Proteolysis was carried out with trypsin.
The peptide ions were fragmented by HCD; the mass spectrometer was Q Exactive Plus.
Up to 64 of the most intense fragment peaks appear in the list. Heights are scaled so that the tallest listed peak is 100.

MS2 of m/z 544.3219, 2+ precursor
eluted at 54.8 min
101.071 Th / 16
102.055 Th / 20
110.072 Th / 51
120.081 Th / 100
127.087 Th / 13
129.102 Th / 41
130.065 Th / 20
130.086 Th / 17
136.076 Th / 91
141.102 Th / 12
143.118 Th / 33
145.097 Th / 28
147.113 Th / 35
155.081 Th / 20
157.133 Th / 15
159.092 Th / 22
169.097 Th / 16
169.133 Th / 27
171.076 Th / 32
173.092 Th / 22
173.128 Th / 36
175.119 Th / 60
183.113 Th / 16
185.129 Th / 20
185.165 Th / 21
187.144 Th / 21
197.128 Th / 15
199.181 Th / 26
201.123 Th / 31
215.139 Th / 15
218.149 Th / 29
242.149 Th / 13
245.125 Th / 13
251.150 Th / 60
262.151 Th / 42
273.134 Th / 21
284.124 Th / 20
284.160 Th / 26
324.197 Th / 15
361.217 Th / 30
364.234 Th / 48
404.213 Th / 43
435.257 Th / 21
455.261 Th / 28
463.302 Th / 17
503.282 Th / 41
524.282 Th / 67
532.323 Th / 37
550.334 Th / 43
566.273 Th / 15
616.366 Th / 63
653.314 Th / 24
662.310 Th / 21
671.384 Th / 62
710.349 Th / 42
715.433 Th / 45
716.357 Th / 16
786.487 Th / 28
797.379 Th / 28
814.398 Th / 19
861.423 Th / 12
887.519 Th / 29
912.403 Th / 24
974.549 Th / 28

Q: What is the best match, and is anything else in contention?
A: LSTAVLVGEAK [0.99]

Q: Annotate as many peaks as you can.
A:
102.055,immonium E
129.102,y1-H2O
130.086,y1-NH3
147.113,y1
173.128,a2
183.113,b2-H2O
201.123,b2
218.149,y2
284.160,b3-H2O
404.213,y4
435.257,y9-H2O++
503.282,y5
616.366,y6
715.433,y7
887.519,y9
974.549,y10

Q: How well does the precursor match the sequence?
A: The m/z calculates to 544.3215, so the error is +0.7 ppm.